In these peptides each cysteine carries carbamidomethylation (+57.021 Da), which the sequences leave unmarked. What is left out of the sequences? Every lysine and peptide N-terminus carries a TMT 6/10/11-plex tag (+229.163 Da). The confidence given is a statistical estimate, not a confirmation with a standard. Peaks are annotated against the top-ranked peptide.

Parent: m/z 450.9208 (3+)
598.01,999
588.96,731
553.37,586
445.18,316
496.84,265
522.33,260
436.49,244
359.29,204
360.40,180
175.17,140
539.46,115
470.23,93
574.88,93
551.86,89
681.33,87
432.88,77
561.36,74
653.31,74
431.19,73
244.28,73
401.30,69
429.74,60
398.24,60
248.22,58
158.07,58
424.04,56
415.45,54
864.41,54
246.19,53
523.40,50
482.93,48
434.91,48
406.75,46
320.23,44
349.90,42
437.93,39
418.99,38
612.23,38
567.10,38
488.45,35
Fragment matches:
y1+ +R 175.17
y2+ +A 246.19
y3+ +L 359.29
y4+ +Y 522.33
y5+ +M 653.31
y7+ +PN 864.41
y7++ 432.88
b2++ +TR 244.28
b4++ +PN 349.90
b5++ +M 415.45
b6++ +Y 496.84
b7++ +L 553.37
b8++ +A 588.96
y1-NH3+ 158.07
b2-NH3+ 470.23
b4-NH3+ 681.33
prec-H2O+++ 445.18
y4+ 13C 523.40
Leading candidate: TRPNMYLAR
Probability: 0.99
Competing matches: -
Modifications: only the fixed ones | Bonds covered: 6 of 8 | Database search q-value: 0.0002 | Protein: Pre-mRNA-processing factor 39 (PAPYR_997, A0ABQ8UTA6) | Organism: Paratrimastix pyriformis | Neutral mass: 1349.741 Da | Stretches of unproven order: T1-R2, P3-N4

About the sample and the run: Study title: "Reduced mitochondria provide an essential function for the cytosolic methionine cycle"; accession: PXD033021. The biological source of the sample is Paratrimastix pyriformis. Sample conditions: material: cells; tmt channels: differential centrifugation subcellular fractions (LOPIT). Proteins were proteolysed with trypsin. The instrument was Orbitrap Fusion, and the fragmentation method was CID. MS2 resolution: low (0.5 m/z tolerance).